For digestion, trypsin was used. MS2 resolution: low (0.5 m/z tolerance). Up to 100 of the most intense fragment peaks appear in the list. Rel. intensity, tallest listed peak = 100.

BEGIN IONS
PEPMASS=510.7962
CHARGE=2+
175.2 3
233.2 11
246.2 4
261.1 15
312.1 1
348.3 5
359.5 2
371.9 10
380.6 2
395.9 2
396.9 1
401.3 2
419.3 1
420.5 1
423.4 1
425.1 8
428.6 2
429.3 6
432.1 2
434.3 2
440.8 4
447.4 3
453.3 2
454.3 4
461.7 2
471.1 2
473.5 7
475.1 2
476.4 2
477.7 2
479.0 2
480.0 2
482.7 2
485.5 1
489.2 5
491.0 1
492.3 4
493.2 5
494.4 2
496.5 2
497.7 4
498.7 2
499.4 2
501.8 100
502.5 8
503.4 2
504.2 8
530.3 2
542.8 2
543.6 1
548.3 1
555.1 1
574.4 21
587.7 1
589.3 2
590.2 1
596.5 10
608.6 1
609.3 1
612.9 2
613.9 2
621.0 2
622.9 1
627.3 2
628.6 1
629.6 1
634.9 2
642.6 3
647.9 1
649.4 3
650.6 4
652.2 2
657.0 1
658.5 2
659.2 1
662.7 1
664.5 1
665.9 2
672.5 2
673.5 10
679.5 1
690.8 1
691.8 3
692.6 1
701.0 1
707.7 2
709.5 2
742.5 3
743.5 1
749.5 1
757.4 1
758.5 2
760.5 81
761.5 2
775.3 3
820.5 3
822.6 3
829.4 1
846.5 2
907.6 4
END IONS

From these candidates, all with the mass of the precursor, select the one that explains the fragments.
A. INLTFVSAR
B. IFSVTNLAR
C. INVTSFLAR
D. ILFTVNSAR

Option B: IFSVTNLAR. Count of matched b and y ions: 9 for A, 17 for B, 10 for C and 9 for D.

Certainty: 0.99
What each peak is:
501.8,prec-H2O^2
760.5,y7
574.4,y5
261.1,b2
233.2,a2
371.9,y7-H2O^2
673.5,y6
429.3,b4-H2O
348.3,b3
246.2,y2
907.6,y8
454.3,y8^2
447.4,b4
175.2,y1
742.5,y7-H2O
530.3,b5-H2O
761.5,y7 13C
758.5,b7-NH3
846.5,b8